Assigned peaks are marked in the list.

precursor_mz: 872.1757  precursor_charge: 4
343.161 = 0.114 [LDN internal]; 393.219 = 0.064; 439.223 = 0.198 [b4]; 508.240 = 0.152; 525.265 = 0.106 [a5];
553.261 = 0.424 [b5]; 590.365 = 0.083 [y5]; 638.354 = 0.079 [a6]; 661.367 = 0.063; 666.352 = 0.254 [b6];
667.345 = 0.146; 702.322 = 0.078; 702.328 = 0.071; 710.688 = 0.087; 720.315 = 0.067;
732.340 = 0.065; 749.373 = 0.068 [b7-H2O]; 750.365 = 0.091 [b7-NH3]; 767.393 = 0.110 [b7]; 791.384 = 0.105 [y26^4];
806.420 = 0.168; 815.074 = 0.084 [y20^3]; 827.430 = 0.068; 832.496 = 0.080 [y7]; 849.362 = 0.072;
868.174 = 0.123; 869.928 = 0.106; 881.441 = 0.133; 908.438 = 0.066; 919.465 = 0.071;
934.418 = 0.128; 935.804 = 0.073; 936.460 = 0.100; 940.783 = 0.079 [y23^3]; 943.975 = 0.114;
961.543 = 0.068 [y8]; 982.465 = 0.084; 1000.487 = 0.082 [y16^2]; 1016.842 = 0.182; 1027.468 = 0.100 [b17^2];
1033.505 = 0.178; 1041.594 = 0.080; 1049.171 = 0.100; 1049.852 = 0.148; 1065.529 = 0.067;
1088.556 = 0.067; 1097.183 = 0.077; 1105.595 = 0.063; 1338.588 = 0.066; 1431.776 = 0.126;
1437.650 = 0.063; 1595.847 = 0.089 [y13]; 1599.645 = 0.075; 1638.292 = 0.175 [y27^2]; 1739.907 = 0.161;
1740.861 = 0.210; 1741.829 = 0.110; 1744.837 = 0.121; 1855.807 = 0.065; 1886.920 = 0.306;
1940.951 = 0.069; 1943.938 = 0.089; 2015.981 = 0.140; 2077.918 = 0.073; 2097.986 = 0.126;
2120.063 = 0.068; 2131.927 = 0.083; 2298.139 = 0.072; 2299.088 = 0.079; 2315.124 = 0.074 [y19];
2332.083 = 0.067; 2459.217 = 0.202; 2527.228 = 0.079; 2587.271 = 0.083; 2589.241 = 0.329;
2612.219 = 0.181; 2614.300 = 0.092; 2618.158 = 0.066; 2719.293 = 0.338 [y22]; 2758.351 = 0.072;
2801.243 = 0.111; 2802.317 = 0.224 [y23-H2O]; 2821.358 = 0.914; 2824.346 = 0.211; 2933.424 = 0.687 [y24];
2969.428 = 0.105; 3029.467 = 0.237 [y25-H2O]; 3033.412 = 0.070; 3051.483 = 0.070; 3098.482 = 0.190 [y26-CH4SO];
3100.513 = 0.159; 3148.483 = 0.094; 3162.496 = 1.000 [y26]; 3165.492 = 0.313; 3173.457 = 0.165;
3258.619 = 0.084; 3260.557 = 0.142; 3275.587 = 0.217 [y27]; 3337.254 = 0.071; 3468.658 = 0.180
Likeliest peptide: [Gln->pyro-Glu]-QVLDNLTM[Oxidation]EKSDLEM[Oxidation]QYETLQEELMALKK (confidence 60%); or [Gln->pyro-Glu]-QVLDNLTMEKSDLEM[Oxidation]QYETLQEELM[Oxidation]ALKK (confidence 25%); or [Gln->pyro-Glu]-QVLDNLTM[Oxidation]EKSDLEMQYETLQEELM[Oxidation]ALKK (confidence 10%)
The site of the modification is ambiguous.
Protein: Keratin, type I cytoskeletal 9 (KRT9, P35527) | Location: 262-290

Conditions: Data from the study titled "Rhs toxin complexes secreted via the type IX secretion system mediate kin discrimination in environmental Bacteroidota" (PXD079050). Organism of origin: Chryseobacterium nematophagum. Proteolysis: trypsin. The mass spectrometer used for acquisition was timsTOF HT.